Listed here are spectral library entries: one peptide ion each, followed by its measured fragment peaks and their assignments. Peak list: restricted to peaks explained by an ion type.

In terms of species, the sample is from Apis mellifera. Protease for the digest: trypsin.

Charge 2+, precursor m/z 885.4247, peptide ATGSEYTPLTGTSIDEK
m/z 102.05 intensidad 3 (E immonium)
m/z 136.08 intensidad 6 (Y immonium)
m/z 147.11 intensidad 6 (y1)
m/z 155.08 intensidad 5 (b2-H2O)
m/z 173.09 intensidad 12 (b2)
m/z 199.07 intensidad 5 (int(SE-H2O))
m/z 212.10 intensidad 10 (b3-H2O)
m/z 217.08 intensidad 6 (int(SE))
m/z 228.10 intensidad 3 (int(TGS-H2O))
m/z 246.10 intensidad 3 (int(TGS))
m/z 256.09 intensidad 10 (int(GSE-H2O))
m/z 258.14 intensidad 9 (y2-H2O)
m/z 265.12 intensidad 6 (int(YT))
m/z 274.10 intensidad 6 (int(GSE))
m/z 276.15 intensidad 10 (y2)
m/z 299.13 intensidad 7 (b4-H2O)
m/z 317.15 intensidad 7 (b4)
m/z 380.15 intensidad 4 (int(SEY))
m/z 391.18 intensidad 13 (y3)
m/z 428.18 intensidad 12 (b5-H2O)
m/z 446.18 intensidad 8 (b5)
m/z 504.27 intensidad 4 (y4)
m/z 609.25 intensidad 5 (b6)
m/z 692.29 intensidad 16 (b7-H2O)
m/z 710.30 intensidad 10 (b7)
m/z 749.37 intensidad 19 (y7)
m/z 850.41 intensidad 20 (y8)
m/z 963.50 intensidad 4 (y9)
m/z 1042.54 intensidad 7 (y10-H2O)
m/z 1060.55 intensidad 100 (y10)
m/z 1161.60 intensidad 25 (y11)
m/z 1324.66 intensidad 14 (y12)
Conf.: 99%

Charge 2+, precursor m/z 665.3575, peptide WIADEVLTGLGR
m/z 86.10 intensidad 15 (L/I immonium)
m/z 129.11 intensidad 9 (R immonium)
m/z 158.09 intensidad 4 (y1-NH3)
m/z 159.09 intensidad 23 (a1)
m/z 175.12 intensidad 3 (y1)
m/z 232.14 intensidad 7 (y2)
m/z 272.18 intensidad 100 (a2)
m/z 300.16 intensidad 14 (b2)
m/z 316.12 intensidad 8 (int(ADE))
m/z 328.19 intensidad 9 (y3-NH3)
m/z 342.20 intensidad 6 (int(EVL))
m/z 345.24 intensidad 6 (y3)
m/z 385.21 intensidad 5 (y4-NH3)
m/z 402.25 intensidad 9 (y4)
m/z 486.24 intensidad 4 (b4)
m/z 503.30 intensidad 12 (y5)
m/z 616.38 intensidad 19 (y6)
m/z 715.47 intensidad 7 (y7)
m/z 826.47 intensidad 12 (y8-H2O)
m/z 844.48 intensidad 21 (y8)
m/z 959.52 intensidad 20 (y9)
m/z 1030.56 intensidad 66 (y10)
m/z 1143.64 intensidad 17 (y11)
Conf.: 99%

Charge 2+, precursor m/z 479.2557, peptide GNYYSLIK
m/z 84.08 intensidad 14 (K-NH3 immonium)
m/z 86.10 intensidad 60 (L/I immonium)
m/z 129.10 intensidad 25 (y1-H2O)
m/z 130.09 intensidad 21 (y1-NH3)
m/z 136.08 intensidad 100 (Y immonium)
m/z 144.08 intensidad 8 (a2)
m/z 155.05 intensidad 50 (b2-NH3)
m/z 172.07 intensidad 36 (b2)
m/z 201.12 intensidad 20 (int(SL))
m/z 242.19 intensidad 11 (y2-H2O)
m/z 260.20 intensidad 33 (y2)
m/z 299.14 intensidad 15 (int(YY-CO))
m/z 318.10 intensidad 7 (b3-NH3)
m/z 327.13 intensidad 12 (int(YY))
m/z 346.18 intensidad 12 (int(YSL-H2O))
m/z 364.19 intensidad 17 (int(YSL))
m/z 373.28 intensidad 9 (y3)
m/z 396.16 intensidad 20 (int(YYS-H2O))
m/z 414.17 intensidad 10 (int(YYS))
m/z 460.31 intensidad 41 (y4)
m/z 477.27 intensidad 8 (int(YSLI))
m/z 623.37 intensidad 13 (y5)
m/z 786.45 intensidad 14 (y6)
m/z 883.46 intensidad 5 (y7-NH3)
Conf.: 99%

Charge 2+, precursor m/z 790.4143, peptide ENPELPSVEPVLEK
m/z 70.07 intensidad 14 (P immonium)
m/z 71.07 intensidad 3 (P immonium isotope)
m/z 84.05 intensidad 4 (E-H2O immonium)
m/z 86.10 intensidad 5 (L/I immonium)
m/z 102.06 intensidad 5 (a1)
m/z 129.10 intensidad 3 (y1-H2O)
m/z 147.11 intensidad 3 (y1)
m/z 197.13 intensidad 4 (int(PV))
m/z 199.11 intensidad 20 (int(PE-CO))
m/z 212.10 intensidad 5 (int(NP))
m/z 226.09 intensidad 6 (b2-H2O)
m/z 227.11 intensidad 100 (int(PE))
m/z 244.09 intensidad 29 (b2)
m/z 245.10 intensidad 5 (b2 isotope)
m/z 258.14 intensidad 5 (y2-H2O)
m/z 276.16 intensidad 3 (y2)
m/z 323.13 intensidad 10 (b3-H2O)
m/z 340.19 intensidad 36 (int(PEL))
m/z 389.24 intensidad 4 (y3)
m/z 437.23 intensidad 5 (int(PELP))
m/z 452.18 intensidad 14 (b4-H2O)
m/z 453.16 intensidad 10 (b4-NH3)
m/z 470.19 intensidad 14 (b4)
m/z 499.29 intensidad 7 (y9 2+)
m/z 510.26 intensidad 4 (int(PSVEP))
m/z 555.82 intensidad 4 (y10 2+)
m/z 566.25 intensidad 13 (b5-NH3)
m/z 583.28 intensidad 5 (b5)
m/z 585.36 intensidad 28 (y5)
m/z 668.86 intensidad 7 (y12 2+)
m/z 696.40 intensidad 3 (y6-H2O)
m/z 714.41 intensidad 15 (y6)
m/z 900.51 intensidad 7 (y8)
m/z 979.54 intensidad 4 (y9-H2O)
m/z 997.56 intensidad 91 (y9)
m/z 1110.63 intensidad 9 (y10)
m/z 1239.71 intensidad 3 (y11)
m/z 1336.75 intensidad 6 (y12)
Conf.: 99%